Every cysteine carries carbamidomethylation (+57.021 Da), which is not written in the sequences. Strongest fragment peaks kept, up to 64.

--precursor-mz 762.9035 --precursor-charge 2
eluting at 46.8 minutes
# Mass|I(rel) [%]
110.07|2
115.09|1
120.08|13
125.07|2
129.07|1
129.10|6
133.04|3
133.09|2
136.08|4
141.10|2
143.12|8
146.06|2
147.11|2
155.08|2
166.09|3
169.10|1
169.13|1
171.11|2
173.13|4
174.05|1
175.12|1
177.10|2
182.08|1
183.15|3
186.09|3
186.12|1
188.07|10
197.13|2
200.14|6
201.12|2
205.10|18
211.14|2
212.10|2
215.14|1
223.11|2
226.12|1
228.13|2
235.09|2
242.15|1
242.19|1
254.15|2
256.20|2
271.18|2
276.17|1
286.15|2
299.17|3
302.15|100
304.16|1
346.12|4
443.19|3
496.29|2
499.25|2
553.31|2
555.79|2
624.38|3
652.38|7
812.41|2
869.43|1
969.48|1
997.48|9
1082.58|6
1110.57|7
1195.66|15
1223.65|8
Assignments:
* 133.04 = Imm-C(cam)
* 143.12 = int. IG-CO
* 171.11 = int. IG
* 183.15 = int. PI-CO
* 186.09 = int. GQ
* 205.10 = y1
* 211.14 = int. PI
* 242.15 = int. QI
* 286.15 = b2
* 299.17 = int. GQI
* 302.15 = y2
* 346.12 = int. CGQ
* 496.29 = b4
* 499.25 = b9(2+)
* 553.31 = b5
* 555.79 = b10(2+)
* 624.38 = a6
* 652.38 = b6
* 812.41 = b7
* 869.43 = b8
* 969.48 = a9
* 997.48 = b9
* 1082.58 = a10
* 1110.57 = b10
* 1195.66 = a11
* 1223.65 = b11
Possible peptides:
1) REPIGVCGQIIPW | 0.99
Modifications: only the fixed ones
Molecular formula: C69H109N19O18S
Error: +0.4 ppm
Matched intensity: 69%
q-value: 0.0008
Observed mass: 1523.792 Da
Order taken from the database: R1-E2, P3-I4

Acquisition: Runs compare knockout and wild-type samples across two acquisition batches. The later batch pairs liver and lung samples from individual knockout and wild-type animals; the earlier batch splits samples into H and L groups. The sample: genotype: wild type. Cleaved with trypsin. How were the ions fragmented? By HCD.